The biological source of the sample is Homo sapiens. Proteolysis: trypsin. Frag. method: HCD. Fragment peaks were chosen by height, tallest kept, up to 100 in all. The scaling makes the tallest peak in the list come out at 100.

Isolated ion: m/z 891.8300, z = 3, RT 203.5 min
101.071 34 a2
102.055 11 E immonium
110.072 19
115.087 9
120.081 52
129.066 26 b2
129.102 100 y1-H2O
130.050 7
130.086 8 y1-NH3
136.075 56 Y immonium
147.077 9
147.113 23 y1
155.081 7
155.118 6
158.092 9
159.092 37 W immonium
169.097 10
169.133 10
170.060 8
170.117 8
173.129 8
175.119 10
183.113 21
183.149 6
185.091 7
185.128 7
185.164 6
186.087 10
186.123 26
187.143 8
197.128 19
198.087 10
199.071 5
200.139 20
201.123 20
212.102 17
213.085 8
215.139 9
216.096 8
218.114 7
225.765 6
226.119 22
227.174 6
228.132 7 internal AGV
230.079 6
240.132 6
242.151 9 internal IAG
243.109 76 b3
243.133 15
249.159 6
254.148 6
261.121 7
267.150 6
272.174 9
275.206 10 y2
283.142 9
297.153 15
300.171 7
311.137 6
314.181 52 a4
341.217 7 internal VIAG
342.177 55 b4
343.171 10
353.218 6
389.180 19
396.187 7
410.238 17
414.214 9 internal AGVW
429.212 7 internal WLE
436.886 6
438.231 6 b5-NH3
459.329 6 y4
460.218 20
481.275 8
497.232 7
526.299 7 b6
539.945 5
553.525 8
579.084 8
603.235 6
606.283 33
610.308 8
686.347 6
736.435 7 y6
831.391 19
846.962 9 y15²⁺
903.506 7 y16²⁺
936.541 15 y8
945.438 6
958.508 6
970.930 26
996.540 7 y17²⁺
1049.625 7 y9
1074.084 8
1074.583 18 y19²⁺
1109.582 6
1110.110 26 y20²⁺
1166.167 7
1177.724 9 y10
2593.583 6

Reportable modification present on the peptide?
Yes, modified as follows: deamidation on Q15.

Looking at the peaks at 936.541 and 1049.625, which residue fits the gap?
Peak-to-peak difference 113.084; matches leucine or isoleucine (L/I), residue mass 113.084.

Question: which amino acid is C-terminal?
The residue is lysine (K).

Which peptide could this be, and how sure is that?
GANVIAGVWLEEAGQ(+0.98)KLSIYNALKK
Confidence in the match: 99%
Other possibilities: n/a

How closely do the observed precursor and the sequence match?
The m/z should be 891.8252 in theory, so the error is +5.4 ppm.

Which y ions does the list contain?
y1, y2, y4, y6, y8, y9, y10, y15, y16, y17, y19 and y20.